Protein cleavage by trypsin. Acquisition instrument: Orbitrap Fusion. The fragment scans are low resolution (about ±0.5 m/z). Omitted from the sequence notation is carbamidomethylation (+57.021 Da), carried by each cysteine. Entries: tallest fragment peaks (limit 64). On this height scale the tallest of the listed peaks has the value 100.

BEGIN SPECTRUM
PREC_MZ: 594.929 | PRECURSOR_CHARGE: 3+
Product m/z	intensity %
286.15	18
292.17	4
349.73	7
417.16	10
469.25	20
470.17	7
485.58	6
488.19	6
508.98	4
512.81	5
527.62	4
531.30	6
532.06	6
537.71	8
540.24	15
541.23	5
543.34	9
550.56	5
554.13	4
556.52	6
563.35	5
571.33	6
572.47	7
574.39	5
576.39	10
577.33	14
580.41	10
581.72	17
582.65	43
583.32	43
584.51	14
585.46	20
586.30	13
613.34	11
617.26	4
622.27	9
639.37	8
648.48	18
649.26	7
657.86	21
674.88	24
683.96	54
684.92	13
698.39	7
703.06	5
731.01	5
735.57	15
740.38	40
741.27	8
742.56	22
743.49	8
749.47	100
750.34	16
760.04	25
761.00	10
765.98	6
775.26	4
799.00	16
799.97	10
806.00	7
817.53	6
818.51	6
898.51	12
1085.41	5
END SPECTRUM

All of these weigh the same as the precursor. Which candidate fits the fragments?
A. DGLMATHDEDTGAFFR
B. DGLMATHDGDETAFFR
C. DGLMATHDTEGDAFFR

Option A.

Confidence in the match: very high, 99%
Assignments: 286.15 b3; 349.73 y6++; 417.16 b4; 469.25 y3; 488.19 b5; 537.71 y14+++; 540.24 y4; 541.23 y4 iso1; 543.34 b10++; 571.33 b6-H2O; 613.34 b12-H2O++; 622.27 b12++; 639.37 y11-H2O++; 648.48 y11++; 657.86 b13++; 674.88 y12-H2O++; 683.96 y12++; 698.39 y6; 740.38 y13-H2O++; 749.47 y13++; 806.00 y14++; 1085.41 b10